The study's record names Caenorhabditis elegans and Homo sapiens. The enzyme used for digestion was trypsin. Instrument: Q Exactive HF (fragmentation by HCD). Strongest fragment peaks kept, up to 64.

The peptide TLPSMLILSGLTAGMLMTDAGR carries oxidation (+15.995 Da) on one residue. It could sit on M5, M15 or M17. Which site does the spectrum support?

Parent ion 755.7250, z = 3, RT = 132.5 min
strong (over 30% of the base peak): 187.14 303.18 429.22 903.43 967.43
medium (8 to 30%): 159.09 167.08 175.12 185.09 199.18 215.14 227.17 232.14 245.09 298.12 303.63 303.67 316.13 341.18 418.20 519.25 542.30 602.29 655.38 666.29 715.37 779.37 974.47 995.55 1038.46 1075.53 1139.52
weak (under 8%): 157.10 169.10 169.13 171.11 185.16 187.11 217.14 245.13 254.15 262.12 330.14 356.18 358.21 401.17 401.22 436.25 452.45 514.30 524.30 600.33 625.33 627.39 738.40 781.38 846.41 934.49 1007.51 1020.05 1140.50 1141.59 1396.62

ion(s): y6 at 666.29 and y7 at 779.37 | fits: M17 | does not fit: M15. Putting the modification on M17 matches y6 at 666.29, y7 at 779.37 and y9 at 967.43; putting it on M5 does not. Result: site M17, TLPSMLILSGLTAGMLM(ox)TDAGR.

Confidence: firm, 99%
Fragment annotation: 157.10 -> internal PS-CO, 167.08 -> internal PS-H2O, 171.11 -> internal GL, 175.12 -> y1, 185.09 -> internal PS, 187.14 -> a2, 199.18 -> internal LI-CO, 215.14 -> b2, 217.14 -> internal ML-CO, 227.17 -> internal LI, 232.14 -> y2, 245.13 -> internal ML, 298.12 -> internal PSM-H2O, 303.18 -> y3, 316.13 -> internal PSM, 358.21 -> internal MLI, 401.17 -> y4-NH3, 418.20 -> y4, 429.22 -> internal LPSM, 519.25 -> y5, 542.30 -> internal PSMLI, 602.29 -> y6-CH4SO, 625.33 -> b6-H2O, 666.29 -> y6, 715.37 -> y7-CH4SO, 779.37 -> y7, 846.41 -> y8-CH4SO, 903.43 -> y9-CH4SO, 967.43 -> y9, 974.47 -> y10-CH4SO, 995.55 -> b10-H2O, 1038.46 -> y10, 1139.52 -> y11